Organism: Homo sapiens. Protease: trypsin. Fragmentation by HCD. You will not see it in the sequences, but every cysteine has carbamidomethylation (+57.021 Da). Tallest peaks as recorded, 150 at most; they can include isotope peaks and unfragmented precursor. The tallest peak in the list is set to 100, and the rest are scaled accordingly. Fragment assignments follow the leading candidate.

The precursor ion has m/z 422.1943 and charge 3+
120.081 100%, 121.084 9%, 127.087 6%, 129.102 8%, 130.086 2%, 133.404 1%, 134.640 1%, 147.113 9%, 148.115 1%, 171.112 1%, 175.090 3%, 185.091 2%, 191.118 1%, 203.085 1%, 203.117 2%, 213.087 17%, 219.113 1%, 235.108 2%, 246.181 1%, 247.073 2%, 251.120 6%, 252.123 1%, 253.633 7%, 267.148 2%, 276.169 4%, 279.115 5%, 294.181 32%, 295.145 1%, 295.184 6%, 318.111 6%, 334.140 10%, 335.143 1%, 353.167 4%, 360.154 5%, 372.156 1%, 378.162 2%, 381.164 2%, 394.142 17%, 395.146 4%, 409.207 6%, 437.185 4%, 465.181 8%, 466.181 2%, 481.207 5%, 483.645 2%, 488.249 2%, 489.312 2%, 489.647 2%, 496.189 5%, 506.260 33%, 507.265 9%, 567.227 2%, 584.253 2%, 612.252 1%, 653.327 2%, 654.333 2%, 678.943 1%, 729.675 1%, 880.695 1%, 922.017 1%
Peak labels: 147.113 = y1 | 294.181 = y2 | 409.207 = y3 | 506.260 = y4 | 253.633 = y4^2 | 653.327 = y5 | 279.115 = b2 | 394.142 = b3 | 465.181 = b4 | 612.252 = b5 | 129.102 = y1-H2O | 130.086 = y1-NH3 | 276.169 = y2-H2O | 488.249 = y4-H2O | 251.120 = a2 | 437.185 = a4 | 584.253 = a5 | 185.091 = internal PD-CO | 191.118 = internal AF-CO | 213.087 = internal PD | 219.113 = internal AF | 247.073 = internal MD | 267.148 = internal FF-CO | 295.145 = internal FF | 318.111 = internal MDA | 334.140 = internal DAF | 360.154 = internal FPD | 481.207 = internal DAFF | 120.081 = F immonium | 121.084 = F immonium+i | 148.115 = y1+i | 252.123 = a2+i | 295.184 = y2+i | 335.143 = internal DAF+i | 395.146 = b3+i | 466.181 = b4+i | 507.265 = y4+i | 654.333 = y5+i
Sequence: FMDAFFPDFK (very high)
Elemental formula: C63H81N11O15S
Bond coverage: 8 of 9
Protein match: Thioredoxin domain-containing protein 3 (NME8, Q8N427)
Protein positions: 299-308
Neutral mass: 1263.561 Da
Stretches of unproven order: F1-M2